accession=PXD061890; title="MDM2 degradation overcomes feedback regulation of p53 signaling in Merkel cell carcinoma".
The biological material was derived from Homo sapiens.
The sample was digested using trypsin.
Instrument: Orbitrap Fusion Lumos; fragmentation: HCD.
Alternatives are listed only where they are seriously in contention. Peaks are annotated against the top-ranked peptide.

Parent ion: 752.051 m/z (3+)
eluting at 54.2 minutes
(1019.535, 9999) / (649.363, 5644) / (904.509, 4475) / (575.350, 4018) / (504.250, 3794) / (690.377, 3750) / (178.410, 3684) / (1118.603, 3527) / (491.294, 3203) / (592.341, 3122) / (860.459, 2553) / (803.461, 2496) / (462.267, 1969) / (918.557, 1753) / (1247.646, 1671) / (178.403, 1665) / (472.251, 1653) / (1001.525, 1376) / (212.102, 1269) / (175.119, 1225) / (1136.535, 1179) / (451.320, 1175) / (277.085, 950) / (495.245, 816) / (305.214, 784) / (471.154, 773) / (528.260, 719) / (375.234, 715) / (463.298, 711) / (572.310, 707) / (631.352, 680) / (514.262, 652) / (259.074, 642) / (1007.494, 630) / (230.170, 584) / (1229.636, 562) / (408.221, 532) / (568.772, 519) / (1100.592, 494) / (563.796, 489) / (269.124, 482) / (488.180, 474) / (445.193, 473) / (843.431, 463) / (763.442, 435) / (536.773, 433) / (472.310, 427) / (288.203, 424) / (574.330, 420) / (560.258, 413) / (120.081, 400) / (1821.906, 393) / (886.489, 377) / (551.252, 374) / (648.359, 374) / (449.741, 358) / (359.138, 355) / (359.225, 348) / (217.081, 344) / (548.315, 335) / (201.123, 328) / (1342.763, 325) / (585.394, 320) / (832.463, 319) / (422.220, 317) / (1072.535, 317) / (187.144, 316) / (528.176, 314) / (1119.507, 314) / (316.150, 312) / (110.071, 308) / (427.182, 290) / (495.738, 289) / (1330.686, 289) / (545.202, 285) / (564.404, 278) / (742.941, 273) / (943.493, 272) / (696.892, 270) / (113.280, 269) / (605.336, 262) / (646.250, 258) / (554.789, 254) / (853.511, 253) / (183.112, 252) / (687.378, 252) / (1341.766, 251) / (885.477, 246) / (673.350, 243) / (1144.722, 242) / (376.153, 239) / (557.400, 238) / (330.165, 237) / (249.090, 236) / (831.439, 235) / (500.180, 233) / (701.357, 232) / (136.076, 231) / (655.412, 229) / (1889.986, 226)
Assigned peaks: y9+ 1019.54; b3+ 649.36; y8+ 904.51; y5+ 575.35; y6+ 690.38; y10+ 1118.60; b1+ 491.29; b2+ 592.34; b5+ 860.46; y7+ 803.46; y4+ 462.27; y11+ 1247.65; y9-H2O+ 1001.53; int. PN 212.10; y1+ 175.12; b7+ 1136.54; int. M[Oxidation]E 277.09; tag ion 305.21; y3+ 375.23; a1+ 463.30; b3-H2O+ 631.35; int. M[Oxidation]E-H2O 259.07; b6+ 1007.49; y11-H2O+ 1229.64; y10-H2O+ 1100.59; int. GPN 269.12; int. PNM[Oxidation]E 488.18; int. EVDT 445.19; b5-NH3+ 843.43; y2+ 288.20; b2-H2O+ 574.33; int. PNM[Oxidation] 359.14; int. DT 217.08; int. IS 201.12; a5+ 832.46; b7-CH4SO+ 1072.54; b7-NH3+ 1119.51; int. VDT 316.15; y12-CH4SO+ 1330.69; b6-CH4SO+ 943.49; int. IS-H2O 183.11; y6-NH3+ 673.35; int. M[Oxidation]EV 376.15; int. DTL 330.17; int. M[Oxidation]E-CO 249.09
Candidates, best first:
* [TMTpro]-WTGPNM[Oxidation]EVDTLDISSIR (secure)
Mods: a TMTpro tag on the N-terminus and oxidation on M6
Molecular formula: C91[13C]7H157N23[15N]2O33S
Monoisotopic mass: 2253.1272 Da
Intensity explained: 67%
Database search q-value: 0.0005
Protein: 1-phosphatidylinositol 4,5-bisphosphate phosphodiesterase beta-3 (PLCB3, Q01970)
Protein positions: 54-70
Protein's organism: Homo sapiens
Neutral mass: 2253.131 Da
Specificity: one end was not made by the enzyme
Order taken from the database: P4-N5